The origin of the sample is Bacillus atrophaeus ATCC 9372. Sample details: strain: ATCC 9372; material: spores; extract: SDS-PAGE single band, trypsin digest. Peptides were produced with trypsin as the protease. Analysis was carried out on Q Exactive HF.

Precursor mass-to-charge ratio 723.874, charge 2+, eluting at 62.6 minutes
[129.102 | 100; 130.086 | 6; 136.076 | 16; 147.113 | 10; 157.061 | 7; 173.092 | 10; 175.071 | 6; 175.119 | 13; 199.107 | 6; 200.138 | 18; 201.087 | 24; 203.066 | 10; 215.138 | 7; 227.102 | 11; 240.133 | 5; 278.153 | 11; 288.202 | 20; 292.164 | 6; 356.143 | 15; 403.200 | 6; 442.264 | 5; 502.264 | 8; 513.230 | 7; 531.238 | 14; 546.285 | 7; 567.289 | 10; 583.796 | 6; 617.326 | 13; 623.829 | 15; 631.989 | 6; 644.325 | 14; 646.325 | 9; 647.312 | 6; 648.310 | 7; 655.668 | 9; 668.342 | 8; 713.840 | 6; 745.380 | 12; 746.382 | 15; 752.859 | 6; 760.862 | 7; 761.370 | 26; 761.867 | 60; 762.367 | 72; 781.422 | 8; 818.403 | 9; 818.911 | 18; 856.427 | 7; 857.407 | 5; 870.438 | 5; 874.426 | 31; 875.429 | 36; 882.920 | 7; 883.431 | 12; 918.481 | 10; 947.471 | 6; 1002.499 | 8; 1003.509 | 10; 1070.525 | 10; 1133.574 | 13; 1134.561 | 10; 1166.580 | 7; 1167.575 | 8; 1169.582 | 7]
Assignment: AEIGSAHLYQVMK
Probability: 0.99
Next best: none close
Calculated mass: 1445.7337 Da
Matched intensity: 30%
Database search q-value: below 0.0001
Source protein: Nucleotidyltransferase-like domain-containing protein (BATR1942_01950, A0ABM5LU24)
Protein positions: 219-231
Measured neutral mass: 1445.733 Da
Fragment annotation: 129.102 is y1-H2O, 201.087 is b2, 136.076 is immonium Y, 623.829 is y11++, 1133.574 is y10, 278.153 is y2, 147.113 is y1, 173.092 is a2, 918.481 is y7, 1070.525 is b10, 567.289 is y10++, 781.422 is y6, 668.342 is y5, 648.310 is b7-H2O, 1169.582 is b11, 130.086 is y1-NH3